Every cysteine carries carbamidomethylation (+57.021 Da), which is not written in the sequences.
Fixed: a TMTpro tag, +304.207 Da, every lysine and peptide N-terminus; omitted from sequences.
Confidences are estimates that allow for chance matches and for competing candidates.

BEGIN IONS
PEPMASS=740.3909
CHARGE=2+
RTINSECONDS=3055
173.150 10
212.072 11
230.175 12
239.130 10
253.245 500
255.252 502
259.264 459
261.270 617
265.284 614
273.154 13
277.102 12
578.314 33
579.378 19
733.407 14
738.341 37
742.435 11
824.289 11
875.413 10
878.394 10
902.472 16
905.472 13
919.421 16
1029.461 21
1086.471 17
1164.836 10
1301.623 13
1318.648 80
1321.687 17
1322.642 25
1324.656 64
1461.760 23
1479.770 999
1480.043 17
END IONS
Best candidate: GSECYQK (probable)
PTMs: only the fixed ones
Precursor mass error: -0.8 ppm
Matched intensity: 27%
Cleavages seen: 4 of 6
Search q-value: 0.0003
Order not shown by the fragments: G1-E3
Identified fragments: 579.378 y2 | 742.435 y3 | 902.472 y4 | 578.314 b3 | 738.341 b4 | 1029.461 b6 | 1479.770 precursor

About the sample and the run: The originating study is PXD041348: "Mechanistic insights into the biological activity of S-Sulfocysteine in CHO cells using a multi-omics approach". Sample origin: Cricetulus griseus. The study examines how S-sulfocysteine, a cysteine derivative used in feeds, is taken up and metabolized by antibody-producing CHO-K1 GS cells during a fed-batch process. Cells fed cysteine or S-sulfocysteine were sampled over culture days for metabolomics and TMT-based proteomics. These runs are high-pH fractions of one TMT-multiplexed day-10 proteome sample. Sample conditions: run type: fraction series; strain: CHO-K1 GS; material: cells; extract: tryptic peptides, high pH reversed-phase fraction; fraction: fraction 2. The proteins underwent trypsin digestion. The measurements were made on timsTOF Pro.